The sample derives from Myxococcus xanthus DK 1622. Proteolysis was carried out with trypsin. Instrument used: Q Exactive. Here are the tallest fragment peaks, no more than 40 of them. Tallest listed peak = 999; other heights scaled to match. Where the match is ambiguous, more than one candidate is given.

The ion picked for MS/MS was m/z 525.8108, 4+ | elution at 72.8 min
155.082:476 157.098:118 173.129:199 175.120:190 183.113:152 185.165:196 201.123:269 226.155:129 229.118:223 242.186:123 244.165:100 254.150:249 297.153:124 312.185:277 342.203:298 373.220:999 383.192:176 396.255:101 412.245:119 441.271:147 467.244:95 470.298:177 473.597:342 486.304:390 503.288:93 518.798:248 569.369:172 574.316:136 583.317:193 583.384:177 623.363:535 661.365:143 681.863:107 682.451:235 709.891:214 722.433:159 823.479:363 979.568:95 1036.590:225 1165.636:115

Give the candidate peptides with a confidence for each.
LKN[+0.9840]LLVPGVEGGVTVHIPTR, 0.95

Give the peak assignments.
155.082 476 int PG
157.098 118 int GV
173.129 199 int VT-CO
175.120 190 y1
183.113 152 int VT-H2O
185.165 196 ?
201.123 269 int VT
226.155 129 ?
229.118 223 int N[+0.9840]L
242.186 123 b2
244.165 100 ?
254.150 249 int VPG
297.153 124 ?
312.185 277 y5^2
342.203 298 int N[+0.9840]LL
373.220 999 y3
383.192 176 int PGVE
396.255 101 ?
412.245 119 y7^2
441.271 147 int N[+0.9840]LLV
467.244 95 ?
470.298 177 b4
473.597 342 y14^3
486.304 390 y4
503.288 93 ?
518.798 248 y10^2
569.369 172 ?
574.316 136 y11-H2O^2
583.317 193 y11^2
583.384 177 b5
623.363 535 y5
661.365 143 y13^2
681.863 107 ?
682.451 235 b6
709.891 214 y14^2
722.433 159 y6
823.479 363 y7
979.568 95 y9
1036.590 225 y10
1165.636 115 y11